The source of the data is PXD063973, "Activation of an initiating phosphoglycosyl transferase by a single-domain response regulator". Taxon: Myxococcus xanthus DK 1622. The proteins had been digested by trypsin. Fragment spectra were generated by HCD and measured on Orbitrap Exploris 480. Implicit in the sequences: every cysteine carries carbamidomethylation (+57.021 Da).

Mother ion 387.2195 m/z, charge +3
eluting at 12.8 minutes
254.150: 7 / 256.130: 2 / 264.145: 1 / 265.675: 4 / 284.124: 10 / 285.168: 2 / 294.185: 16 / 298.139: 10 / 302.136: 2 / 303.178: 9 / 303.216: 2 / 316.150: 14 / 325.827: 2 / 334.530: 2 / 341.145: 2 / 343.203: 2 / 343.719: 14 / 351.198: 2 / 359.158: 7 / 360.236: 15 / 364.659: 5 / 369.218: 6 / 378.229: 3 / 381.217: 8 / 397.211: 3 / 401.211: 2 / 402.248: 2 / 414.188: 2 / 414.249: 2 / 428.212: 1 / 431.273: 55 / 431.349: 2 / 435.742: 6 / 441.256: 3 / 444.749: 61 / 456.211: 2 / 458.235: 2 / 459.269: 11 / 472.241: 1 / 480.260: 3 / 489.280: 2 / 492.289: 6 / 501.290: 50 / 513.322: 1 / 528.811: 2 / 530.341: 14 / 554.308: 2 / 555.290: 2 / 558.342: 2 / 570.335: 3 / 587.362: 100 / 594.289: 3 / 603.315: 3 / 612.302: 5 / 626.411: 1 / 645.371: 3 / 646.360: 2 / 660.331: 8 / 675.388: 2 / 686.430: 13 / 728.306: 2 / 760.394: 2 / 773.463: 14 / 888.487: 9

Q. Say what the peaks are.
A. 303.216 y2; 360.236 y3; 431.273 y4; 530.341 y5; 265.675 y5^2; 587.362 y6; 294.185 y6^2; 686.430 y7; 343.719 y7^2; 773.463 y8; 888.487 y9; 444.749 y9^2; 501.290 y10^2; 334.530 y10^3; 414.249 y4-NH3; 570.335 y6-NH3; 378.229 y8-H2O^2; 435.742 y9-H2O^2; 492.289 y10-H2O^2; 254.150 b3-H2O; 456.211 b5-H2O; 612.302 b7-H2O; 381.217 parent-H2O^3; 284.124 internal DSV-H2O; 285.168 internal AGR; 298.139 internal LDS-H2O; 302.136 internal DSV; 316.150 internal LDS; 359.158 internal DSVG

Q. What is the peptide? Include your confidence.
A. GTLDSVGVAGRK
Confidence in the match: near certain, 99%
Competing matches: -